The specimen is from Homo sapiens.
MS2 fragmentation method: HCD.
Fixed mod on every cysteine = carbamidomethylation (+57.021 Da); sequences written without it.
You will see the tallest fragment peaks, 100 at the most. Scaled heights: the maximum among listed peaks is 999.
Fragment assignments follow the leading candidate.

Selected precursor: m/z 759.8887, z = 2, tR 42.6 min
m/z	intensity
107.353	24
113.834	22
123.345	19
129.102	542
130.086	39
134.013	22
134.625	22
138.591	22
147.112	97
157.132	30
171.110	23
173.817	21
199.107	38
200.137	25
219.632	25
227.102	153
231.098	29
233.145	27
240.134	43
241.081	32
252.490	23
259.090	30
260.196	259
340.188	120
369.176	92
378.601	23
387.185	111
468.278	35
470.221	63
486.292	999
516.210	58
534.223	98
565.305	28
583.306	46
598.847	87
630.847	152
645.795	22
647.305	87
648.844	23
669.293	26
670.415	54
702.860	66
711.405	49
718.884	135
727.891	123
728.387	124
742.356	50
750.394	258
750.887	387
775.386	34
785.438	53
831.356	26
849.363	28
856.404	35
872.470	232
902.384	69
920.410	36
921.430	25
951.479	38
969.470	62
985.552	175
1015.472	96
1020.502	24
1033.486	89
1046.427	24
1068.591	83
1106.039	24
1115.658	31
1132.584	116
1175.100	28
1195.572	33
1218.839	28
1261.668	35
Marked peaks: {"129.102": "y(1)-18", "130.086": "y(1)-17", "147.112": "y(1)", "199.107": "internal PE-28", "227.102": "internal PE", "231.098": "a(2)", "241.081": "b(2)-18", "259.090": "b(2)", "260.196": "y(2)", "340.188": "internal IPE", "369.176": "b(3)-18", "387.185": "b(3)", "468.278": "y(4)-18", "470.221": "b(4)-64", "486.292": "y(4)", "516.210": "b(4)-18", "534.223": "b(4)", "583.306": "b(5)-64", "598.847": "y(11)-64(2+)", "630.847": "y(11)(2+)", "647.305": "b(5)", "670.415": "y(6)", "727.891": "precursor-64(2+)", "728.387": "precursor-64(2+)+i", "750.887": "precursor-18(2+)", "785.438": "y(7)", "831.356": "b(7)-18", "849.363": "b(7)", "856.404": "b(8)-64", "872.470": "y(8)", "902.384": "b(8)-18", "920.410": "b(8)", "985.552": "y(9)", "1015.472": "b(9)-18", "1033.486": "b(9)", "1068.591": "y(10)-64", "1132.584": "y(10)"}
Matches:
* EEKM(ox)ISDAIPELK: high, 99%
Calculated mass: 1517.7647 Da | Error: -1.2 ppm | Explained intensity: 78% | From protein: Malate dehydrogenase, mitochondrial (MDH2, P40926) | Protein positions: 312-324 | Species: Homo sapiens | Precursor neutral mass: 1517.763 Da | Stretches of unproven order: P10-E11